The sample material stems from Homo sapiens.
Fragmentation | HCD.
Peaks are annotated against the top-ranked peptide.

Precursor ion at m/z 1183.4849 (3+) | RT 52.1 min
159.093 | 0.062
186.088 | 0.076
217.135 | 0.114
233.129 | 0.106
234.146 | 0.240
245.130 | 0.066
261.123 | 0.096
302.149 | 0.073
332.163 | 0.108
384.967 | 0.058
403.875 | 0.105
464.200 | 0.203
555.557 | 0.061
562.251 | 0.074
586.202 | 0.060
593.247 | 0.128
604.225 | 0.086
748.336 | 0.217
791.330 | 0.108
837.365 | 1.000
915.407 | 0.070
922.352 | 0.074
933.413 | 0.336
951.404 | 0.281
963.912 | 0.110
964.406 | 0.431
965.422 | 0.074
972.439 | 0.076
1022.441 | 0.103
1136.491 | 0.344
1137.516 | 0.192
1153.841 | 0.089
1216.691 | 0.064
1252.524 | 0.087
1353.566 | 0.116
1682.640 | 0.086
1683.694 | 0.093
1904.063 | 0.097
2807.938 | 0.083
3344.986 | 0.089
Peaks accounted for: 234.146 = y(2), 464.200 = y(4), 593.247 = y(5), 837.365 = y(7), 951.404 = y(8), 1022.441 = y(9), 1136.491 = y(11), 186.088 = AN internal, 217.135 = PF-CO internal, 233.129 = PY-CO internal, 245.130 = PF internal, 261.123 = PY internal, 302.149 = PFG internal, 332.163 = PYA internal, 562.251 = PYATE internal, 604.225 = PFEDD internal, 748.336 = PYATEW internal, 159.093 = imm W
Top candidate: (carb)-QPYATEWSDDESGNPFGGSETNGGANPFEDDSK
Estimated confidence: 0.60
Other contenders: something unlisted (0.40)
Measured neutral mass: 3547.433 Da